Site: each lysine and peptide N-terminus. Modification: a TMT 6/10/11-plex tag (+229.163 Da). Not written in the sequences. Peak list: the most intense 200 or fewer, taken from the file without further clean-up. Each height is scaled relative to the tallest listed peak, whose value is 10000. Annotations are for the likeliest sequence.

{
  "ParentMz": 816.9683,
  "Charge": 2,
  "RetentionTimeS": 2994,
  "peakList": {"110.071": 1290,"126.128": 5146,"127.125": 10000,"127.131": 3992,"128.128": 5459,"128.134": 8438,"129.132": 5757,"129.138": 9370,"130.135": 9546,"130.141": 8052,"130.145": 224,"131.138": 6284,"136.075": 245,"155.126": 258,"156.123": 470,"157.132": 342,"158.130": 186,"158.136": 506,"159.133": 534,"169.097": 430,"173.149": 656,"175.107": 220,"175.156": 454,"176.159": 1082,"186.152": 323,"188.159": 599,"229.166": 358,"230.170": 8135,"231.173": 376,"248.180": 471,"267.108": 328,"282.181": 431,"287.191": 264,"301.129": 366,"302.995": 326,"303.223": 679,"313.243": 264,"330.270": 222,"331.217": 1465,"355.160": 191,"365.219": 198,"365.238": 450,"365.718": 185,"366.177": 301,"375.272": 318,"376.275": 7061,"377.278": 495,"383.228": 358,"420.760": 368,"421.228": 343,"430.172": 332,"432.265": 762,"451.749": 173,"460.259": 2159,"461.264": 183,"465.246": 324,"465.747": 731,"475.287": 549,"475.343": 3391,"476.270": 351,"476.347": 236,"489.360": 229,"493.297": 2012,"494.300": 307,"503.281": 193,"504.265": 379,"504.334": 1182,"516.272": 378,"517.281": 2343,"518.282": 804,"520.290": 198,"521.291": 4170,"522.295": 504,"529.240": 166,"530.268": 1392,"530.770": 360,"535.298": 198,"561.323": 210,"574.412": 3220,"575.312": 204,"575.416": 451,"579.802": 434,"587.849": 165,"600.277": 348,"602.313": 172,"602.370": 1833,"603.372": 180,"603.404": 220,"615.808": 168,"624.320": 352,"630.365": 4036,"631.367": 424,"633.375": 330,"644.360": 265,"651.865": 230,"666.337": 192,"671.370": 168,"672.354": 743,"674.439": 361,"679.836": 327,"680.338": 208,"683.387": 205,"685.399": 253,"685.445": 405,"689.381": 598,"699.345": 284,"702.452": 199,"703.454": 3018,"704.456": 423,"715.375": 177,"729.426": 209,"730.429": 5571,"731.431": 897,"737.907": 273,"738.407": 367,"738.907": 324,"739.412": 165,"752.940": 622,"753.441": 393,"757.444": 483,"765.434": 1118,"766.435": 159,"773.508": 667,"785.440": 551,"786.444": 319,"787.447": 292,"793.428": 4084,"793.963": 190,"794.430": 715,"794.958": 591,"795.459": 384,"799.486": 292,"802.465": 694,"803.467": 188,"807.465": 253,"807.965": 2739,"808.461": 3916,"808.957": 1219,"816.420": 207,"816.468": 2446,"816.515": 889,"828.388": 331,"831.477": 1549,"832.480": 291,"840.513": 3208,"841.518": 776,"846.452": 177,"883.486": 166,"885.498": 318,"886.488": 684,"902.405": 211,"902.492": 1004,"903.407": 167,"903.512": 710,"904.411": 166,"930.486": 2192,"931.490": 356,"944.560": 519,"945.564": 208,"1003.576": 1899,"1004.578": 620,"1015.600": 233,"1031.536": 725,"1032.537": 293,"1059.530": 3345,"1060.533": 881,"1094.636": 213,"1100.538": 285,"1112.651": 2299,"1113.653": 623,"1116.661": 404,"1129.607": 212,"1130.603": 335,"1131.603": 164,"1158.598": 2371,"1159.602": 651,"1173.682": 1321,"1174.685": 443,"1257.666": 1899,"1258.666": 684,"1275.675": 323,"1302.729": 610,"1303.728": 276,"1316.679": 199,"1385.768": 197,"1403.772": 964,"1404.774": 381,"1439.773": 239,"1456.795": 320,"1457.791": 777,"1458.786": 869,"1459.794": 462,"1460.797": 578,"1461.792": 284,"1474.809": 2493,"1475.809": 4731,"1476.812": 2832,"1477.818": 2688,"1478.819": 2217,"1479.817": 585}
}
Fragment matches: 376.275 -> y_1 +K, 475.343 -> y_2 +V, 574.412 -> y_3 +V, 703.454 -> y_4 +E, 840.513 -> y_5 +H, 420.760 -> y_5^2, 1003.576 -> y_6 +Y, 1116.661 -> y_7 +L, 1173.682 -> y_8 +G, 1302.729 -> y_9 +E, 651.865 -> y_9^2, 331.217 -> b_1 +T, 460.259 -> b_2 +E, 517.281 -> b_3 +G, 630.365 -> b_4 +L, 793.428 -> b_5 +Y, 930.486 -> b_6 +H, 465.747 -> b_6^2, 1059.530 -> b_7 +E, 530.268 -> b_7^2, 1158.598 -> b_8 +V, 579.802 -> b_8^2, 1257.666 -> b_9 +V, 685.445 -> y_4-H2O, 303.223 -> a_1, 432.265 -> a_2, 602.370 -> a_4, 765.434 -> a_5, 902.492 -> a_6, 1031.536 -> a_7, 1130.603 -> a_8, 807.965 -> parent-H2O^2, 808.461 -> parent-NH3^2, 267.108 -> HE internal, 301.129 -> YH internal, 366.177 -> HEV internal, 430.172 -> YHE internal, 465.246 -> HEVV internal, 529.240 -> YHEV internal, 110.071 -> H immonium, 136.075 -> Y immonium, 230.170 -> tag ion, 126.128 -> reporter ion, 127.125 -> reporter ion, 127.131 -> reporter ion, 128.128 -> reporter ion, 128.134 -> reporter ion, 129.132 -> reporter ion, 129.138 -> reporter ion, 130.135 -> reporter ion, 130.141 -> reporter ion, 130.145 -> reporter ion, 131.138 -> reporter ion, 231.173 -> tag ion 13C, 377.278 -> y_1 13C, 461.264 -> b_2 13C, 476.347 -> y_2 13C, 518.282 -> b_3 13C, 530.770 -> b_7^2 13C, 575.416 -> y_3 13C, 603.372 -> a_4 13C, 631.367 -> b_4 13C, 704.456 -> y_4 13C, 766.435 -> a_5 13C, 794.430 -> b_5 13C, 808.957 -> parent-NH3^2 13C, 841.518 -> y_5 13C, 931.490 -> b_6 13C, 1004.578 -> y_6 13C, 1032.537 -> a_7 13C, 1060.533 -> b_7 13C, 1131.603 -> a_8 13C, 1159.602 -> b_8 13C, 1174.685 -> y_8 13C, 1258.666 -> b_9 13C, 1303.728 -> y_9 13C
Peptide: TEGLYHEVVK [secure, 99%]
Modified residues: only the fixed ones
Calculated monoisotopic mass: 1631.9289 Da
Precursor mass error: -4.2 ppm
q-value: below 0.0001
Source protein: [histone H3]-lysine(4) N-trimethyltransferase (SMYD1, A0A3Q2I5T8)
Observed mass: 1631.922 Da
Order not shown by the fragments: none

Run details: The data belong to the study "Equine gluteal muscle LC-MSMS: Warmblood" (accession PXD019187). The sample under study is from Equus caballus. Experimental condition: strain: Warmblood; material: gluteus medius muscle; mixed groups: myofibrillar myopathy and control horses in one TMT10 set; extract: RIPA buffer protein extract, tryptic peptides. Peptides were generated by digestion with trypsin. Acquired on Q Exactive HF.